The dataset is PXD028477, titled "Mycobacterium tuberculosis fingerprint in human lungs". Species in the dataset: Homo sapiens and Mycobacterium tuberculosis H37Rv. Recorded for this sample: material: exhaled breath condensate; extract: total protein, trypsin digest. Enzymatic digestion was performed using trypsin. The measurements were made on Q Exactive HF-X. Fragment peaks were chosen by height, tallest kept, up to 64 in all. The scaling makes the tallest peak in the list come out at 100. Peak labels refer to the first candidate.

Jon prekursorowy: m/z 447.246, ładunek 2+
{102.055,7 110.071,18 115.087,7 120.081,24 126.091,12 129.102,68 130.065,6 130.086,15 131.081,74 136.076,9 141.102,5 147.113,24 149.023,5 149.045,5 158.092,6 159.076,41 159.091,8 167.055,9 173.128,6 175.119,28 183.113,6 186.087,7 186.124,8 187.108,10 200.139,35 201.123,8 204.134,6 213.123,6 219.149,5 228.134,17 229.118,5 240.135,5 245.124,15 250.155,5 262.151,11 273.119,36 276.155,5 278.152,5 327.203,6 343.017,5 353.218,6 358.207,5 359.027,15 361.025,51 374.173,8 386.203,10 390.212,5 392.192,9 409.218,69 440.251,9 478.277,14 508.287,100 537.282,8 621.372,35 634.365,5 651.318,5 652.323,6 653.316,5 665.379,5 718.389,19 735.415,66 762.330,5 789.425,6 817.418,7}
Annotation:
175.119: y1+ +R
262.151: y2+ +S
409.218: y3+ +F
508.287: y4+ +V
621.372: y5+ +L
735.415: y6+ +N
159.076: b2+ +SA
273.119: b3+ +N
386.203: b4+ +L
158.092: y1-NH3+
392.192: y3-NH3+
718.389: y6-NH3+
789.425: y7-NH3+
131.081: a2+
245.124: a3+
358.207: a4+
186.087: int AN
200.139: int NL-CO
228.134: int NL
327.203: int NLV
120.081: imm(F)
Top hit: SANLVFSR (prob. 0.99)
Modifications: none
Elemental formula: C39H64N12O12
Matched intensity: 59%
Bond coverage: 6 of 7
Specificity: one end was not made by the enzyme